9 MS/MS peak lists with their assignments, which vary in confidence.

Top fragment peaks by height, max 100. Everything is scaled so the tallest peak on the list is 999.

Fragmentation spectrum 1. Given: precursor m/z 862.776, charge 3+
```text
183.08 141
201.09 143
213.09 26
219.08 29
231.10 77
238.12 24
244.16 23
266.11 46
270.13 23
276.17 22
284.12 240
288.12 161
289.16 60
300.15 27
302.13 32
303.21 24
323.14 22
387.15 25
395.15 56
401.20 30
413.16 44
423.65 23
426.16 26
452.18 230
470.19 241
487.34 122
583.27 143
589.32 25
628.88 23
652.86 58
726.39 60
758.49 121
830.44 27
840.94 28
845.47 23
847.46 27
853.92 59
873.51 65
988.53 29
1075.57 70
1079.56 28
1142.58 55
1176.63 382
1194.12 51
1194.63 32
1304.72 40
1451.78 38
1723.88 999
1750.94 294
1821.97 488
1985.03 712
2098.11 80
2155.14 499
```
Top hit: EATEGLYAGIEFKTSDDSAIAIRK via the M+1 peak
How sure: 0.99
PTMs: none
Formula: C113H181N29O40
Organism: Nitrososphaera viennensis
Peaks accounted for: b2-H2O = 183.08 | b2 = 201.09 | internal TE-H2O = 213.09 | internal TE = 231.10 | internal FK = 276.17 | b3-H2O = 284.12 | internal TEG = 288.12 | internal EGL = 300.15 | b3 = 302.13 | y2 = 303.21 | internal TEGL = 401.20 | b4-H2O = 413.16 | b5-H2O = 470.19 | y4 = 487.34 | b6-H2O = 583.27 | y12++ = 652.86 | y13++ = 726.39 | y7 = 758.49 | y15++ = 847.46 | y8 = 873.51 | y9 = 988.53 | y10 = 1075.57 | y21++ = 1142.58 | y11 = 1176.63 | y12 = 1304.72 | y13 = 1451.78 | y16 = 1750.94 | y17 = 1821.97 | y18 = 1985.03 | y19 = 2098.11 | y20 = 2155.14

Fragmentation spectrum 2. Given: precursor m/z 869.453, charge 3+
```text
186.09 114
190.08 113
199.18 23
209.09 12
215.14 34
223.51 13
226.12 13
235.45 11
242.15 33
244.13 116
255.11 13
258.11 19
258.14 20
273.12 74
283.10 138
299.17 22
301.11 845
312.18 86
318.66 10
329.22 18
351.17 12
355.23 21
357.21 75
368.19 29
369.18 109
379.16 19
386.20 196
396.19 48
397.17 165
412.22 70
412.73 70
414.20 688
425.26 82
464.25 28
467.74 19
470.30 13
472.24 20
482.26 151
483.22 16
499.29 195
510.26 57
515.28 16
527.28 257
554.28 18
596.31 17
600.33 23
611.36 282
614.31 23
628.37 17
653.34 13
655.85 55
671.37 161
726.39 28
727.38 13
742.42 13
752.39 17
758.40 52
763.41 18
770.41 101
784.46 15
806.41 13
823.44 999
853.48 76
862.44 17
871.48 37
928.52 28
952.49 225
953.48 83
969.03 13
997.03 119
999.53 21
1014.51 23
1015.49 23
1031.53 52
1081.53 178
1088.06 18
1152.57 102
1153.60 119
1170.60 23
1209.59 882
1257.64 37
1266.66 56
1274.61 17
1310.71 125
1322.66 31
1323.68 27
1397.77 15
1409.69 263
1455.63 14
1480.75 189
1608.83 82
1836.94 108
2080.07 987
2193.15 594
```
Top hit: N(deam)GQLISGVIDKASIGAEEPDSVLHR
How sure: 0.85
Alternative assignments: NGQ(deam)LISGVIDKASIGAEEPDSVLHR (prob. 0.10)
The site of the modification is ambiguous.
PTMs: deamidation on N1
Formula: C111H184N32O40
Organism: Nitrososphaera viennensis
Peaks accounted for under the best match: internal GQ = 186.09 | internal QL = 242.15 | internal DK = 244.13 | internal GAE = 258.11 | internal ISG = 258.14 | a3 = 273.12 | b3-H2O = 283.10 | internal GQL = 299.17 | b3 = 301.11 | y2 = 312.18 | internal QLI = 355.23 | internal IDK = 357.21 | a4 = 386.20 | b4-H2O = 396.19 | b4-NH3 = 397.17 | y7++ = 412.22 | y7++ M+1 = 412.73 | b4 = 414.20 | y3 = 425.26 | y8-H2O++ = 467.74 | a5 = 499.29 | b5-NH3 = 510.26 | b5 = 527.28 | b6-H2O = 596.31 | y5 = 611.36 | b6 = 614.31 | y6 = 726.39 | b8-H2O = 752.39 | b16++ = 763.41 | b8 = 770.41 | y7-NH3 = 806.41 | y7 = 823.44 | y16++ = 862.44 | y8 = 952.49 | y19++ = 997.03 | y20-H2O++ = 1031.53 | y9 = 1081.53 | y10 = 1152.57 | y22++ = 1153.60 | y11 = 1209.59 | b13-H2O = 1266.66 | y12 = 1322.66 | b14 = 1397.77 | y13 = 1409.69 | y14 = 1480.75 | y15 = 1608.83 | y17 = 1836.94 | y20 = 2080.07 | y21 = 2193.15

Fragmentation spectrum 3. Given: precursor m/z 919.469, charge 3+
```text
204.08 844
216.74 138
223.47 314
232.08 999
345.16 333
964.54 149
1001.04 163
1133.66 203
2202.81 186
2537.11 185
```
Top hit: C(cam)AIGGGTFSANPATM(ox)VAGLATLDFLRK via the M+1 peak
How sure: 0.60
Peaks accounted for: a2 = 204.08 | b2 = 232.08 | b3 = 345.16 | y10 = 1133.66

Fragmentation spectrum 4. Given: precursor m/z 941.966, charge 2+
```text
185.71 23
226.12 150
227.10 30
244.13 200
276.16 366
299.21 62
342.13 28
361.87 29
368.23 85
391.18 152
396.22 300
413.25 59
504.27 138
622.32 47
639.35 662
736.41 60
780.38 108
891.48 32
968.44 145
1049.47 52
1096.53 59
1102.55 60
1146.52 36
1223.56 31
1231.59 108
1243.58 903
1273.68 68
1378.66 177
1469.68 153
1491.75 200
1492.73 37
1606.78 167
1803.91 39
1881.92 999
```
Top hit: KGLNPEPPGPDEFIDKE via the M+1 peak
How sure: 0.99
PTMs: none
Formula: C84H128N20O29
Organism: Nitrososphaera viennensis
Peaks accounted for: internal PE = 227.10 | internal DK = 244.13 | y2 = 276.16 | b3 = 299.21 | internal PDE = 342.13 | y3 = 391.18 | b4-NH3 = 396.22 | b4 = 413.25 | y4 = 504.27 | b6-NH3 = 622.32 | b6 = 639.35 | y6 = 780.38 | y9 = 1049.47 | b11 = 1102.55 | y10 = 1146.52 | b12 = 1231.59 | y11 = 1243.58 | b13 = 1378.66 | y13 = 1469.68 | b14 = 1491.75 | b15 = 1606.78 | prec = 1881.92

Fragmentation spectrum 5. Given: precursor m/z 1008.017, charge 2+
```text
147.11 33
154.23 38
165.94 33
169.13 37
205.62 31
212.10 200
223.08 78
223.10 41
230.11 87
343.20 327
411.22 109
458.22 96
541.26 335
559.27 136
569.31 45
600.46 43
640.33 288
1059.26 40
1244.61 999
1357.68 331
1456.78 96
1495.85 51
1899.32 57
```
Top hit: (carb)-SVIDTVLPFSNMVEGHVK
How sure: 0.40
Peaks accounted for: y1 = 147.11 | b2-H2O = 212.10 | b2 = 230.11 | b3 = 343.20 | b4 = 458.22 | b5-H2O = 541.26 | b5 = 559.27 | y5 = 569.31 | b6-H2O = 640.33 | y11 = 1244.61 | y12 = 1357.68 | y13 = 1456.78

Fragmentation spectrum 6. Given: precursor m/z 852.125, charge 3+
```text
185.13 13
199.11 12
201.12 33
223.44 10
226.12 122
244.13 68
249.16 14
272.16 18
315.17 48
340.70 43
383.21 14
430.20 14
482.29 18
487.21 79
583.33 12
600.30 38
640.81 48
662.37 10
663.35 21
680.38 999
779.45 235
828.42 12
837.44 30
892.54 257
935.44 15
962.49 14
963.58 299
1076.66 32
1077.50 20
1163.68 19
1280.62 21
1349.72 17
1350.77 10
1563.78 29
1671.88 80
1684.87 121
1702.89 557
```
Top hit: (carb)-SLADGIKFSDKDASIALVPTVAHR
How sure: 0.90
PTMs: carbamylation on the N-terminus
Formula: C112H184N32O36
Organism: Nitrososphaera viennensis
Peaks accounted for: internal LA = 185.13 | internal PT = 199.11 | internal SI = 201.12 | b2-H2O = 226.12 | b2 = 244.13 | internal ASI = 272.16 | b3 = 315.17 | y6++ = 340.70 | y3 = 383.21 | b4 = 430.20 | y4 = 482.29 | b5 = 487.21 | y5 = 583.33 | b6 = 600.30 | y6-H2O = 662.37 | y6-NH3 = 663.35 | y6 = 680.38 | y7 = 779.45 | y8 = 892.54 | b9 = 962.49 | y9 = 963.58 | y10 = 1076.66 | y11 = 1163.68

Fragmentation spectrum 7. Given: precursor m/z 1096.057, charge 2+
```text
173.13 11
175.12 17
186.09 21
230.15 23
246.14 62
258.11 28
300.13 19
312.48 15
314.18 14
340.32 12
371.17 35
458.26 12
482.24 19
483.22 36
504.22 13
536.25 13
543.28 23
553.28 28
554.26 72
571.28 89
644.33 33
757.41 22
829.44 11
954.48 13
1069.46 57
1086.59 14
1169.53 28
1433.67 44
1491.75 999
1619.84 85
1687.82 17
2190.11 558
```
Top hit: SLGGANAKPLLVC(cam)MMGNTSLR via the M+1 peak
How sure: 0.60
Peaks accounted for: a2 = 173.13 | y1 = 175.12 | internal AN = 186.09 | a3 = 230.15 | internal GGAN = 300.13 | internal NAK = 314.18 | b6-H2O = 482.24 | b6-NH3 = 483.22 | b7-H2O = 553.28 | b7-NH3 = 554.26 | b7 = 571.28 | y9 = 1069.46 | y13 = 1491.75 | y14 = 1619.84 | prec = 2190.11

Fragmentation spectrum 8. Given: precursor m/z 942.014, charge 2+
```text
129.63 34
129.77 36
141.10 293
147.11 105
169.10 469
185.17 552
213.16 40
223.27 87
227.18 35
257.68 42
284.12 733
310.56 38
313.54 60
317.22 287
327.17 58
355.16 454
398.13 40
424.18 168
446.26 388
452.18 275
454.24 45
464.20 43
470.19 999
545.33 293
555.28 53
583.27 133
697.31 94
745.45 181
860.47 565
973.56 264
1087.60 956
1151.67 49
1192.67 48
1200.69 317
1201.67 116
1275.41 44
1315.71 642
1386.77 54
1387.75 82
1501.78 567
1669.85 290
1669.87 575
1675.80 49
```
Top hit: VLPADADINIDSIVEGLK via the M+1 peak
How sure: 0.99
PTMs: none
Formula: C83H140N20O29
Organism: Nitrososphaera viennensis
Peaks accounted for: internal PA-CO = 141.10 | y1 = 147.11 | internal PA = 169.10 | a2 = 185.17 | b2 = 213.16 | internal PAD = 284.12 | y3 = 317.22 | internal PADA = 355.16 | y4 = 446.26 | internal PADAD = 470.19 | y5 = 545.33 | internal PADADI = 583.27 | y7 = 745.45 | y8 = 860.47 | y9 = 973.56 | y10 = 1087.60 | y11 = 1200.69 | y12 = 1315.71 | y14 = 1501.78 | y16 = 1669.87

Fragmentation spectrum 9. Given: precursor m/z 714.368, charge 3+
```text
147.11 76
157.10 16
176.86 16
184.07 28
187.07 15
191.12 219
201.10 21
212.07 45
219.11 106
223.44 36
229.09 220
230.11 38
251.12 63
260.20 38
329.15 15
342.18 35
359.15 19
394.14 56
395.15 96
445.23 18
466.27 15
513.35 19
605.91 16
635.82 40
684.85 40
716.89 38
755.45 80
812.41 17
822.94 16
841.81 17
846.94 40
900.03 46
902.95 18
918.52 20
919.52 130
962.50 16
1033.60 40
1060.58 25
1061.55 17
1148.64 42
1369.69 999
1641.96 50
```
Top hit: AFTQEMSSVVESHKGYVLK via the M+1 peak
How sure: 0.85
PTMs: none
Formula: C95H150N24O30S
Organism: Nitrososphaera viennensis
Peaks accounted for: y1 = 147.11 | a2 = 191.12 | b2 = 219.11 | y2 = 260.20 | y8++ = 466.27 | y13++ = 716.89 | y15++ = 846.94 | y9 = 1060.58

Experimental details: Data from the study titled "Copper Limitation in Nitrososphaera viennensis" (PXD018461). Sample origin: Nitrososphaera viennensis EN76. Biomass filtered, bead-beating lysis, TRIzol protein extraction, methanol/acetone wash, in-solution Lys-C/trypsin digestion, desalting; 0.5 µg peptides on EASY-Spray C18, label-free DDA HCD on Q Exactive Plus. Proteolytic enzyme: trypsin. Data were collected on Q Exactive Plus. Fragment peaks have been charge-reduced to 1+ wherever their charge could be determined.